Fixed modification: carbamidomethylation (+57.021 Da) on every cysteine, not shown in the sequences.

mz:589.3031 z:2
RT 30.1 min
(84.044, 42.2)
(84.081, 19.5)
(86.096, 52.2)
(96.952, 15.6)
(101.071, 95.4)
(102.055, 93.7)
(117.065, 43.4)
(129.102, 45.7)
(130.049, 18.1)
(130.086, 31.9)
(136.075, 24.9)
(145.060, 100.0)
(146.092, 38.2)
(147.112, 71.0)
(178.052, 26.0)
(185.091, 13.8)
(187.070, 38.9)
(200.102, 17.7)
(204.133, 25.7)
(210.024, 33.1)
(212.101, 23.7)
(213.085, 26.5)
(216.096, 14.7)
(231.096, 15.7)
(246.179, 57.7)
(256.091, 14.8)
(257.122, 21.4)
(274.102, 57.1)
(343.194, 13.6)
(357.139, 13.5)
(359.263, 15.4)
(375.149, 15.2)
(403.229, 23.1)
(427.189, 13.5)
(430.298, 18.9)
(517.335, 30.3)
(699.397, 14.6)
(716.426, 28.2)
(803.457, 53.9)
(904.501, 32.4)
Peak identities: y1 (147.112), y2 (246.179), y3 (359.263), y4 (430.298), y5 (517.335), y7 (716.426), y8 (803.457), y9 (904.501), b2 (145.060), b3 (274.102), b4 (375.149), y1-H2O (129.102), y1-NH3 (130.086), y7-NH3 (699.397), b3-H2O (256.091), b4-H2O (357.139), a2 (117.065), internal-GE (187.070), internal-QA (200.102), internal-ET-H2O (213.085), internal-SQ (216.096), internal-ET (231.096), internal-ASAI (343.194), immonium E-H2O (84.044), immonium K-NH3 (84.081), immonium L/I (86.096), immonium Q (101.071), immonium E (102.055)
Ranked matches:
- SGETSQASAIVK, high, 99%
Modified residues: none | Elemental formula: C48H84N14O20 | Calculated monoisotopic mass: 1176.5986 Da | Matched intensity: 79% | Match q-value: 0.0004 | Measured neutral mass: 1176.592 Da

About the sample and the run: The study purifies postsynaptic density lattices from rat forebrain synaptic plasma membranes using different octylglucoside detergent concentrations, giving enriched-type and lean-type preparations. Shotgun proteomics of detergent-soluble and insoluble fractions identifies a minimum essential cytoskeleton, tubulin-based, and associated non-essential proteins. Recorded for this sample: organism: Rattus norvegicus. Digestion: trypsin. MS/MS on Q Exactive, fragmentation by HCD.